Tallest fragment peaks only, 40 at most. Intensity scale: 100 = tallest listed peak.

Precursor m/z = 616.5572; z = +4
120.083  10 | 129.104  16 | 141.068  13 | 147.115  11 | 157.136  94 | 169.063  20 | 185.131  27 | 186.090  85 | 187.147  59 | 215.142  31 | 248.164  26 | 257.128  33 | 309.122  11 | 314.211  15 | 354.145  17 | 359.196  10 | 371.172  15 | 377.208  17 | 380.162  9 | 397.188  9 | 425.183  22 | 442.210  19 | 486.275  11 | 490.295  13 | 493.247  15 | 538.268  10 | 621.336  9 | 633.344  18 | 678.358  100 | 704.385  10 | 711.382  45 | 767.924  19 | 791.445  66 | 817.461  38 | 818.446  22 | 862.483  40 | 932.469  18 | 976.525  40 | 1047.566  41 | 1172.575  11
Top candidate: AIEEKEFQENEALNNAFTHTK
Estimated confidence: 90%
Molecular formula: C107H163N29O38; Precursor mass error: +11.5 ppm; Bonds covered: 8 of 20; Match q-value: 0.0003; Organism: Carnobacterium maltaromaticum; Order not shown by the fragments: A1-I2, E4-L13, T18-H19
Annotation: 157.136 (a2), 185.131 (b2), 248.164 (y2), 633.344 (y5), 932.469 (y8), 129.104 (y1-H2O), 486.275 (y4), 147.115 (y1), 704.385 (y6), 538.268 (y18 4+), 120.083 (imm(F))
Likely also present: ANANALGMIETK, 2+, precursor 616.83. Ions: 186.090 (b2), 257.128 (b3), 371.172 (b4), 377.208 (y3), 442.210 (b5), 490.295 (y4), 621.336 (y5), 678.358 (y6), 791.445 (y7), 862.483 (y8), 976.525 (y9), 1047.566 (y10)

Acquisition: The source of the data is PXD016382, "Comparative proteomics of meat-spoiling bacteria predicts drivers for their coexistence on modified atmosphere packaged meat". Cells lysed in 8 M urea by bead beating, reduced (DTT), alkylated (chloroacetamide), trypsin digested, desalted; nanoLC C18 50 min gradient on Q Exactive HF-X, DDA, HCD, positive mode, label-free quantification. Experimental condition: material: bacterial cells; medium: meat simulation medium; time: exponential growth phase. Digestion was done with trypsin. Spectra were recorded on Q Exactive HF-X using HCD fragmentation.